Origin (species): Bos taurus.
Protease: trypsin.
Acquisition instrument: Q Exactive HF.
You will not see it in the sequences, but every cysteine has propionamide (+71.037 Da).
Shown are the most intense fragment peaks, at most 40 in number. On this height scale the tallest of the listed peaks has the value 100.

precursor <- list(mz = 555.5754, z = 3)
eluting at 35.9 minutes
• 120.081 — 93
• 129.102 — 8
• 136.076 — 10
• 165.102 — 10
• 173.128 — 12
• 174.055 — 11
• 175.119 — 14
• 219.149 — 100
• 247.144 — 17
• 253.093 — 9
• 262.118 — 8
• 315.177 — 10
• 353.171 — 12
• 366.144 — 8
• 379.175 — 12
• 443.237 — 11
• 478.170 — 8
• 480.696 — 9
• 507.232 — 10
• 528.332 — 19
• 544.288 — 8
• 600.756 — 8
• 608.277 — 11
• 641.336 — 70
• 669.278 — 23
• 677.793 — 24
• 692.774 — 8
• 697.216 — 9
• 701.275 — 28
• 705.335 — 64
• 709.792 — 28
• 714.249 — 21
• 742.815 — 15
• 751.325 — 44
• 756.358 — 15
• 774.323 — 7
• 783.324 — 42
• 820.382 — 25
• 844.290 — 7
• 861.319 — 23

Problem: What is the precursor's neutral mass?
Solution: 1663.704 Da, which is the difference m/z − 1.00728 multiplied by 3.

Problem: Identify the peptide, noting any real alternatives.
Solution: VFW(+31.99)ENHDPTQGM(+15.99)R, very likely, 90%

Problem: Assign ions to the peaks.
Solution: 175.119 is y(1); 379.175 is y(3); 507.232 is y(4); 608.277 is y(5); 705.335 is y(6); 353.171 is y(6)^2+; 600.756 is y(10)^2+; 709.792 is y(11)^2+; 783.324 is y(12)^2+; 247.144 is b(2); 480.696 is b(7)^2+; 315.177 is y(3)-CH4SO; 443.237 is y(4)-CH4SO; 641.336 is y(6)-CH4SO; 756.358 is y(7)-CH4SO; 677.793 is y(11)-CH4SO^2+; 701.275 is y(11)-NH3^2+; 751.325 is y(12)-CH4SO^2+; 774.323 is y(12)-H2O^2+; 219.149 is a(2); 253.093 is int HD; 366.144 is int FW(+31.99); 120.081 is F immonium

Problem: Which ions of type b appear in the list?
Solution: b2 and b7.

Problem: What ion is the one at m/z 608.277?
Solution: At m/z 608.277: y(5), corresponding to the last 5 residues (TQGMR), charge 1+.

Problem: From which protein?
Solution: Mitochondrial peptide methionine sulfoxide reductase (MSRA, P54149), residues 134 to 146.